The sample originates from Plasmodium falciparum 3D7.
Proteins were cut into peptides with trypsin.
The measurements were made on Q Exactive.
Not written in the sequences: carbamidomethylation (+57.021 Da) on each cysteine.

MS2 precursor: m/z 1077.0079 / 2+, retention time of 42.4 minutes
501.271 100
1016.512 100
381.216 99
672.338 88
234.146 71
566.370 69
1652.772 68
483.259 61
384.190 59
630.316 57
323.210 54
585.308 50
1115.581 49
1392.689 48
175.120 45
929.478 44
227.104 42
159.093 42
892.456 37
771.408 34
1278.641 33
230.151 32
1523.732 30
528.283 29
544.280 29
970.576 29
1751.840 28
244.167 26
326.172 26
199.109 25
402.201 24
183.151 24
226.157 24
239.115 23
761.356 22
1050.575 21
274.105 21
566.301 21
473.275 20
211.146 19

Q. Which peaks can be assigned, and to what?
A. 234.146 -> y2, 381.216 -> y3, 528.283 -> y4, 585.308 -> y5, 672.338 -> y6, 771.408 -> y7, 929.478 -> y9, 1016.512 -> y10, 1115.581 -> y11, 1278.641 -> y12, 1392.689 -> y13, 1523.732 -> y14, 1652.772 -> y15, 1751.840 -> y16, 274.105 -> b3, 402.201 -> b4, 501.271 -> b5, 630.316 -> b6, 761.356 -> b7, 384.190 -> b4-H2O, 483.259 -> b5-H2O, 473.275 -> a5, 230.151 -> int. TK

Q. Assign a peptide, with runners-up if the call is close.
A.
- DGTKVEMNYVSGTVSGFFSK - strong

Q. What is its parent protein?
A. Plasmepsin I (PMI, Q7KQM4), residues 192 to 211 (shared; other genes: 1).

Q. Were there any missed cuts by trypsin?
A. n = 1; after K4.